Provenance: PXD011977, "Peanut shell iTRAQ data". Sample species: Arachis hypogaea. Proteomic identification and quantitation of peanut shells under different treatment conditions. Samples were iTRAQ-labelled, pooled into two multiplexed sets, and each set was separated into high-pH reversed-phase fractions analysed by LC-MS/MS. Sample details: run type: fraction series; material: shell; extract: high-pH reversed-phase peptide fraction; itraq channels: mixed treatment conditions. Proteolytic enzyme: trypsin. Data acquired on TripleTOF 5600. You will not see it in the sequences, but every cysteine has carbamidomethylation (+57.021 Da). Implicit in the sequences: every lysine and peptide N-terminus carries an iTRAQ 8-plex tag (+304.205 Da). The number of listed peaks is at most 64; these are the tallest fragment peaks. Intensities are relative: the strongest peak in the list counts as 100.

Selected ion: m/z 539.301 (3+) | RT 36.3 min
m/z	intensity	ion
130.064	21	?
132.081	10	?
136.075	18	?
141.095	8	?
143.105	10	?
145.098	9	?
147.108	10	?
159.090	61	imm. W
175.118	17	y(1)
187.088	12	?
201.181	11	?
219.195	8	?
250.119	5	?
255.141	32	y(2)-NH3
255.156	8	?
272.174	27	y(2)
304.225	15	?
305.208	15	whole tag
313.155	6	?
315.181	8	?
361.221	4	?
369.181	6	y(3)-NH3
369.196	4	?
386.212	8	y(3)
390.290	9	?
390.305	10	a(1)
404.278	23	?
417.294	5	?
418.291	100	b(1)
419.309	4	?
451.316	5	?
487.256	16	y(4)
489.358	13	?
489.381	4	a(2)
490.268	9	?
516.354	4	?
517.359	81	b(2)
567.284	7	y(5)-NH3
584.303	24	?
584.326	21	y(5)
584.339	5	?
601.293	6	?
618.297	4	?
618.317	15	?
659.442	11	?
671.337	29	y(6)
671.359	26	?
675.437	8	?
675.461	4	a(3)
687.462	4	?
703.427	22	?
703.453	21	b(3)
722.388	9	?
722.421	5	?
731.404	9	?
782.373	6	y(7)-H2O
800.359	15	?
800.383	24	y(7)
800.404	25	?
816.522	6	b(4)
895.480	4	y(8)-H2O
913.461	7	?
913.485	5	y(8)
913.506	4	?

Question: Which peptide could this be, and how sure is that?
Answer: LVWLESPTNPR, probability 0.99

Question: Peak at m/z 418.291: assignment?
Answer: m/z 418.291 is due to b(1), that is, the first residue (L), charge 1+.

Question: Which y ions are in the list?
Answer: y1, y2, y3, y4, y5, y6, y7 and y8.

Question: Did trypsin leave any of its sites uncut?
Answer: None present.

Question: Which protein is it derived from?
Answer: Cystathionine beta-lyase, chloroplastic (Ahy_A06g026877, A0A445CM19), residues 301 to 311.